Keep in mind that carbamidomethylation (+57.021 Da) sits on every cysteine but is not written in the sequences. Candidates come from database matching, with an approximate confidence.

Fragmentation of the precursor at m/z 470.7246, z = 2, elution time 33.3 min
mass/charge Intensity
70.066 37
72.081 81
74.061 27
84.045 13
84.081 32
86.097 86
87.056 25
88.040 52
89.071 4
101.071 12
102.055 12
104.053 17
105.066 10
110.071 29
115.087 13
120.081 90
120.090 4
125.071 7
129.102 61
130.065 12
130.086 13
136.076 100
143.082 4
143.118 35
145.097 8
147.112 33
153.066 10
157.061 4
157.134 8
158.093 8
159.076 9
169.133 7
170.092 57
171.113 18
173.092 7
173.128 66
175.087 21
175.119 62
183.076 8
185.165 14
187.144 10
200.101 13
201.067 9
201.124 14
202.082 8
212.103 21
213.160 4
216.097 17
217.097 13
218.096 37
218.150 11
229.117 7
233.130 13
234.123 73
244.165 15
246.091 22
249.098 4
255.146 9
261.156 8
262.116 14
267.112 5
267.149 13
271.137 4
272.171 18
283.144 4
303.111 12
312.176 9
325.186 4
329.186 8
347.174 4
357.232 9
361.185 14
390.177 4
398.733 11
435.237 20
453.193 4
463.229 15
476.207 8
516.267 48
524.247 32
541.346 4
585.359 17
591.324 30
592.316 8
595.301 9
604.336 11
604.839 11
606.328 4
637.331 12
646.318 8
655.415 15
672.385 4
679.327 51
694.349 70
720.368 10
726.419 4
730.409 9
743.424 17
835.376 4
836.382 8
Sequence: NFYGFHR
Estimated probability: 90%
Runners-up: n/a
Modifications: none | Molecular formula: C45H57N13O10 | Theoretical neutral mass: 939.4351 Da | Error: -0.5 ppm | Protein: Uncharacterized protein (A0A7M7LJU2) | Position in protein: 807-813 | Protein's organism: Nasonia vitripennis | Precursor neutral mass: 939.435 Da | Residues the ladder does not order: N1-F2, G4-F5
Interpreted peaks:
- y1 +R, 175.119
- y2 +H, 312.176
- y4 +GF, 516.267
- y5 +Y, 679.327
- b2 +NF, 262.116
- y1-NH3, 158.093
- a1, 87.056
- a2, 234.123
- imm. H, 110.071
- imm. F, 120.081
- imm. Y, 136.076

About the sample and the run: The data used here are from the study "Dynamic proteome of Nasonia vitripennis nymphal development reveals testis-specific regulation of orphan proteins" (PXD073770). Sample species: Nasonia vitripennis. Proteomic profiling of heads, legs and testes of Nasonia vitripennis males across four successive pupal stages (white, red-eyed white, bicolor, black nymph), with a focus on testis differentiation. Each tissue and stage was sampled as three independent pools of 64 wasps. The protease here was trypsin. Mass spectrometer used: Q Exactive HF.